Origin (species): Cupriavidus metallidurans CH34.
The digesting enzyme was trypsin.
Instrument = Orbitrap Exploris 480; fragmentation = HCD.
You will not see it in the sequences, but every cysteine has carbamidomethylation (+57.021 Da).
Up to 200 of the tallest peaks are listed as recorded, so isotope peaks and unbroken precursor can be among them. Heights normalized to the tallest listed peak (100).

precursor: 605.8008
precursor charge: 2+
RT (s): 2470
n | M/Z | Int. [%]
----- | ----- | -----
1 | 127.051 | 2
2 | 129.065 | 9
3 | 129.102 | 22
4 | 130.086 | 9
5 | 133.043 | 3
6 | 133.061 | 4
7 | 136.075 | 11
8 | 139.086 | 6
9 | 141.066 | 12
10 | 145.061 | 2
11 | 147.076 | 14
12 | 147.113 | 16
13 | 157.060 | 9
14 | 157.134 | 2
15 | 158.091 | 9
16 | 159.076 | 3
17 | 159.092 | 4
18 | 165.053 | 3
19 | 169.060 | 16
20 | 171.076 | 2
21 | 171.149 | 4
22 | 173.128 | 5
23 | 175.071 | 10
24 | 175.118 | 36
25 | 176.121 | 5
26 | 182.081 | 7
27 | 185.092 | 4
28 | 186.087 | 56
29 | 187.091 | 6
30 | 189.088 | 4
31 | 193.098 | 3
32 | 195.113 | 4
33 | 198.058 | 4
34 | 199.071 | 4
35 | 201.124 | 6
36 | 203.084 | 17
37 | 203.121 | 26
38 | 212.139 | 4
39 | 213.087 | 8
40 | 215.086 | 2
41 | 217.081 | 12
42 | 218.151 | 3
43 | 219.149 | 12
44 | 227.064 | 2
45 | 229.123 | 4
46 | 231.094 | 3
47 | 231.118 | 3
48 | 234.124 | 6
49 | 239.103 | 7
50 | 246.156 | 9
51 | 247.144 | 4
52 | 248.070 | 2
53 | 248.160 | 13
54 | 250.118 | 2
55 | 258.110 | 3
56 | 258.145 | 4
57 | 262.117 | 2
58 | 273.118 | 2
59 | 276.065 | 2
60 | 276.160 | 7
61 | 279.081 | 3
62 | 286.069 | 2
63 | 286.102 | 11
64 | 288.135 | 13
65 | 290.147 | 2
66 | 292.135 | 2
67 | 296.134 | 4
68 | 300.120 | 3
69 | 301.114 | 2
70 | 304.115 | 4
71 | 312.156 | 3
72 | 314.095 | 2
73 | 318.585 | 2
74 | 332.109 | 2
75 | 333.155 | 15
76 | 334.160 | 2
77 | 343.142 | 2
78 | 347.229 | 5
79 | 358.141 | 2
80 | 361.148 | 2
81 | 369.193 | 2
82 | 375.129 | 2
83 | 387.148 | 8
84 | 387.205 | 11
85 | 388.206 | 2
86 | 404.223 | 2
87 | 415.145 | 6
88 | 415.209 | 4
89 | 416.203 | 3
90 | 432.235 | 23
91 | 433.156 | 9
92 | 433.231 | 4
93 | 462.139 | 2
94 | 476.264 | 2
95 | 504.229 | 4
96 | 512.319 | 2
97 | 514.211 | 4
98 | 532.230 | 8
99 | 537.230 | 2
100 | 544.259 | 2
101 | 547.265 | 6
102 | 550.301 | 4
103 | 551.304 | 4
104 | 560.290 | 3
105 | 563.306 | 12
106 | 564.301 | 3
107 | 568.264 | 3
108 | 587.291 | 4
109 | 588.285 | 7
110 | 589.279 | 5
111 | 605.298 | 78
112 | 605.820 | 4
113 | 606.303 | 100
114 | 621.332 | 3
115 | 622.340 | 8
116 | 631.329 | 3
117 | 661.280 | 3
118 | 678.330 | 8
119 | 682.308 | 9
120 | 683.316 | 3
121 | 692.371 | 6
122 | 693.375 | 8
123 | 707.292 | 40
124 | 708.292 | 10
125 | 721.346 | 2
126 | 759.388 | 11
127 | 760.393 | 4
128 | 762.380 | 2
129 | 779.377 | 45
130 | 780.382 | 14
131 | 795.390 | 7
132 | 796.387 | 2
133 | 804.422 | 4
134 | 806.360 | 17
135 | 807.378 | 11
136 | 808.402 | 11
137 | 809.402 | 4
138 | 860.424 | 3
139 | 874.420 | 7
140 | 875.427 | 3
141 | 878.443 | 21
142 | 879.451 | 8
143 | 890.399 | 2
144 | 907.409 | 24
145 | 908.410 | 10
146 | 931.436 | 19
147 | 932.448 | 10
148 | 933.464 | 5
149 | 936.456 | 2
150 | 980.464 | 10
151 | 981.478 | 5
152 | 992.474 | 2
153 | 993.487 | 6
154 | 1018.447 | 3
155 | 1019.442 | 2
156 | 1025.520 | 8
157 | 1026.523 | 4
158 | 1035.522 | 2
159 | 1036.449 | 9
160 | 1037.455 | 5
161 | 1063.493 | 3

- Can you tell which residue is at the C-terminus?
  Lysine (K).

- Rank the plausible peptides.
  ANFVTDSEVTK
How sure: 0.99
Runners-up: none found

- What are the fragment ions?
  y1+ +K 147.113
y2+ +T 248.160
y3+ +V 347.229
y5+ +SE 563.306
y6+ +D 678.330
y7+ +T 779.377
y8+ +V 878.443
y9+ +F 1025.520
b2+ +AN 186.087
b3+ +F 333.155
y1-H2O+ 129.102
y1-NH3+ 130.086
b2-NH3+ 169.060
a2+ 158.091
int. TDS-H2O 286.102
int. TDS 304.115
int. DSE 332.109
int. TDSE 433.156
b2+ isotope 187.091
b3+ isotope 334.160
y7+ isotope 780.382
y8+ isotope 879.451
y9+ isotope 1026.523

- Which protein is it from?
  Periplasmic nitrate reductase (napA, Q1LFZ5), residues 30 to 40.

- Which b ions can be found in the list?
  b2 and b3.

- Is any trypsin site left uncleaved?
  No, none.